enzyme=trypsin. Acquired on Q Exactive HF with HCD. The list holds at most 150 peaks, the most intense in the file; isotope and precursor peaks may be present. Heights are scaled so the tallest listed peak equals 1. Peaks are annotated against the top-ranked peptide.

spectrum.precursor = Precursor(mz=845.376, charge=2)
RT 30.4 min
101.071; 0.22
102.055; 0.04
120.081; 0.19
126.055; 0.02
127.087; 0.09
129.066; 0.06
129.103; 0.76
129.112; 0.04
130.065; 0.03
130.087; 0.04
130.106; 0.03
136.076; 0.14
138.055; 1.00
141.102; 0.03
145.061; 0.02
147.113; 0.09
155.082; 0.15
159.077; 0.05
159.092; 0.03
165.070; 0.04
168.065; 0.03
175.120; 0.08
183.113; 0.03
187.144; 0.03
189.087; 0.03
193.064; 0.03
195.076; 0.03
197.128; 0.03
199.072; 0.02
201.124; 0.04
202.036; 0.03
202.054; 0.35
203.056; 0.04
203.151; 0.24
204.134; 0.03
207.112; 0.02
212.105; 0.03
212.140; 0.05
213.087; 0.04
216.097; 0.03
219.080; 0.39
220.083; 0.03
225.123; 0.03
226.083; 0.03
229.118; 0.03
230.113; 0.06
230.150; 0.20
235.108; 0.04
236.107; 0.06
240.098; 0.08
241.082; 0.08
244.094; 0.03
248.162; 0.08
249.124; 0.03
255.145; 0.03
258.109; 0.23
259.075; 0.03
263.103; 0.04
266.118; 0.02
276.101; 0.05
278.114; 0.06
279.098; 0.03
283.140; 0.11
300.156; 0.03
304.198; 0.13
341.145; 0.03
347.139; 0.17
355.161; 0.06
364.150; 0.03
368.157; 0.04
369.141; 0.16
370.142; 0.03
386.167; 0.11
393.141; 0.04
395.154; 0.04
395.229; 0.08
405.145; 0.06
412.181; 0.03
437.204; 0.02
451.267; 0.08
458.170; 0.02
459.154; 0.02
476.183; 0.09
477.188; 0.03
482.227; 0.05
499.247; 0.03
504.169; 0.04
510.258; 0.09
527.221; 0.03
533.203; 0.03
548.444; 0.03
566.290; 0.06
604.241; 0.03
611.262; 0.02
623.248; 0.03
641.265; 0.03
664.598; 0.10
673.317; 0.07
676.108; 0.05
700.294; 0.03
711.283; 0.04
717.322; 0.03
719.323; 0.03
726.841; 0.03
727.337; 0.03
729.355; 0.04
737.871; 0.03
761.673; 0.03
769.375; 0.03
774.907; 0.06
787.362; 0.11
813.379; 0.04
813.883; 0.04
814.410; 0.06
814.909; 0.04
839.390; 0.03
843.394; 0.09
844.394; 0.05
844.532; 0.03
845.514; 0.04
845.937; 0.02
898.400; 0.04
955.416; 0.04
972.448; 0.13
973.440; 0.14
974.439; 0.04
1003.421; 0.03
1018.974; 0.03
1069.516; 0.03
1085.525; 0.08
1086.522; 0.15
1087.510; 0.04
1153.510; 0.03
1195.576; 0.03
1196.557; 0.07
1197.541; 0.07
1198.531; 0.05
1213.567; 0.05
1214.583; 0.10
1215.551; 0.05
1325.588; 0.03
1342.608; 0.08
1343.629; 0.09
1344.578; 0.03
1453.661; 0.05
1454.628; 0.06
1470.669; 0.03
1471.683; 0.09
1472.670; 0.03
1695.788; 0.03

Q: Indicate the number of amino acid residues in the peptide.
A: Residues: 13.

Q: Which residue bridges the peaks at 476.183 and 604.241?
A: gap=128.058; residue=glutamine (Q); residue mass=128.059

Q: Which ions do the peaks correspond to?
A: 101.07 = Imm-Q, 102.06 = Imm-E, 120.08 = Imm-F, 129.10 = y1-H2O, 130.09 = y1-NH3, 136.08 = Imm-Y, 147.11 = y1, 155.08 = b2-CH4SO, 219.08 = b2, 220.08 = b2 isotope, 230.15 = y2-H2O, 248.16 = y2, 283.14 = b3-CH4SO, 347.14 = b3, 364.15 = int. DFT, 368.16 = int. QEQ-H2O, 386.17 = int. QEQ, 393.14 = int. NYD, 395.23 = y3, 405.15 = int. M[Oxidation]QE, 412.18 = b4-CH4SO, 458.17 = b4-H2O, 459.15 = b4-NH3, 476.18 = b4, 477.19 = b4 isotope, 510.26 = y4, 533.20 = int. M[Oxidation]QEQ, 604.24 = b5, 673.32 = y5, 700.29 = b6-NH3, 717.32 = b6, 787.36 = y6, 813.38 = p-CH4SO^2+, 813.88 = p-CH4SO^2+ isotope, 839.39 = b7-CH4SO, 955.42 = y7-H2O, 973.44 = y7, 974.44 = y7 isotope, 1086.52 = y8, 1196.56 = y9-H2O, 1197.54 = y9-NH3, 1214.58 = y9, 1325.59 = y10-H2O, 1343.63 = y10, 1453.66 = y11-H2O, 1454.63 = y11-NH3, 1471.68 = y11

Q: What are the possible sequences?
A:
1) AM[Oxidation]QEQLE[Carbamidomethyl]NYDFTK: good